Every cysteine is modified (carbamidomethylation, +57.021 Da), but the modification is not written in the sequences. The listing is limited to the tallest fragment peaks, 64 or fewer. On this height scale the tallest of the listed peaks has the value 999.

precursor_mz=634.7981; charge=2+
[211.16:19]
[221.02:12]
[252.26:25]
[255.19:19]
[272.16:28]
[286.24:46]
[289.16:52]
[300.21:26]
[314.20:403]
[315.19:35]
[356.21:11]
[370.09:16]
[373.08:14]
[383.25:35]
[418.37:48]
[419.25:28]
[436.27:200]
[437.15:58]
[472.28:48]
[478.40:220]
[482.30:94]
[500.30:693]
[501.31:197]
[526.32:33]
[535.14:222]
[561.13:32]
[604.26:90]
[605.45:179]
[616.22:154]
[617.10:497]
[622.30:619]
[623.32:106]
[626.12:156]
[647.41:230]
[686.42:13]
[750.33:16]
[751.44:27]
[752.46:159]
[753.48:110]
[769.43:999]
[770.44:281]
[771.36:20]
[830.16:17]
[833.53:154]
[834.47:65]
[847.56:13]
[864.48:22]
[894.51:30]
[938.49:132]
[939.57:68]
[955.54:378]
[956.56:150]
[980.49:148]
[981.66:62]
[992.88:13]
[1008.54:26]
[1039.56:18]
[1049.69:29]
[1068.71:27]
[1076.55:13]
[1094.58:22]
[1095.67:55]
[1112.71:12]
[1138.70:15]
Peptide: [Formyl]-TALWFWM[Oxidation]NR
Posterior probability: 90%
Precursor error: +0.7 ppm; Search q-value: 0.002; Stretches of unproven order: T1-A2
Fragment ions: y2 289.16; y3 436.27; y4 622.30; y5 769.43; y6 955.54; y6(2+) 478.40; y7 1068.71; y7(2+) 535.14; b3 314.20; b4 500.30; b5 647.41; b6 833.53; b7 980.49; b8 1094.58; y2-NH3 272.16; y3-H2O 418.37; y5-H2O 751.44; y5-NH3 752.46; y6-NH3 938.49; b4-H2O 482.30; b8-H2O 1076.55; a3 286.24; a4 472.28; prec-H2O(2+) 626.12; y3 M+1 437.15; b4 M+1 501.31; y4 M+1 623.32; y5 M+1 770.44; b6 M+1 834.47; y6-NH3 M+1 939.57; y6 M+1 956.56; b7 M+1 981.66

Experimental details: This one is from Populus tremula x Populus alba. Proteins were proteolysed with trypsin. Analysis was carried out on LTQ Orbitrap Velos. Fragment masses are of low resolution, good to about 0.5 m/z.